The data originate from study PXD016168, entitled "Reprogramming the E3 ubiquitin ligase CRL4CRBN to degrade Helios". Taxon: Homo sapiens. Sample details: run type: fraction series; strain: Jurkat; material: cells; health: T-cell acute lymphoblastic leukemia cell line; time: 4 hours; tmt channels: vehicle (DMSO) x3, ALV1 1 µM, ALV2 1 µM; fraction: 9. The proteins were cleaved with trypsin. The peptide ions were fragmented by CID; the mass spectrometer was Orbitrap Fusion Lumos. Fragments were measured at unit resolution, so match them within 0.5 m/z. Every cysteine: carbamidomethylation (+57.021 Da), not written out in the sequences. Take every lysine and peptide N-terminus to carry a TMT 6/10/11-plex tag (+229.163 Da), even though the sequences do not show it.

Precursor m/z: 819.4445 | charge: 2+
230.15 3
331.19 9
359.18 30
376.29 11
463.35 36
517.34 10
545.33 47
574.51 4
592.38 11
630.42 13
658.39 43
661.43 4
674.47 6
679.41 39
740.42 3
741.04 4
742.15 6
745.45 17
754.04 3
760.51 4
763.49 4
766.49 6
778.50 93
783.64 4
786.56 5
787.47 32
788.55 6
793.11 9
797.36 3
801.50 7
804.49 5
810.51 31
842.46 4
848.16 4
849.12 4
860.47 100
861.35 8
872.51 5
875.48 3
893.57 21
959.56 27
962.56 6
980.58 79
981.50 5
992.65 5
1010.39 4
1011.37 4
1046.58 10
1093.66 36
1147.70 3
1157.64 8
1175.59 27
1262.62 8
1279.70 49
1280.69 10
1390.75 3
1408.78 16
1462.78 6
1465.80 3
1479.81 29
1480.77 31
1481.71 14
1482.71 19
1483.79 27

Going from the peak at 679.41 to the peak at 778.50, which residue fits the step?
Measured gap 99.09 versus residue mass 99.07: a match to valine (V).

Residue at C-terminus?
It is lysine (K).

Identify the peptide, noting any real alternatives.
EWISDVSESK 0.99

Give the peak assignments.
b5 at 860.47; y5 at 778.50; y7 at 980.58; y9 at 1279.70; b2 at 545.33; b3 at 658.39; y4 at 679.41; y8 at 1093.66; y2 at 463.35; precursor-H2O(2+) at 810.51; b1 at 359.18; b8 at 1175.59; b6 at 959.56; y6 at 893.57; b4 at 745.45; a3 at 630.42; y1 at 376.29; y3 at 592.38; a2 at 517.34; y9 13C at 1280.69; b7 at 1046.58; a1 at 331.19; b9 at 1262.62; b5 13C at 861.35; b8-H2O at 1157.64; y7-H2O at 962.56; y7 13C at 981.50; y5-H2O at 760.51; b5-H2O at 842.46; y3-H2O at 574.51; y4-H2O at 661.43; a8 at 1147.70; y6-H2O at 875.48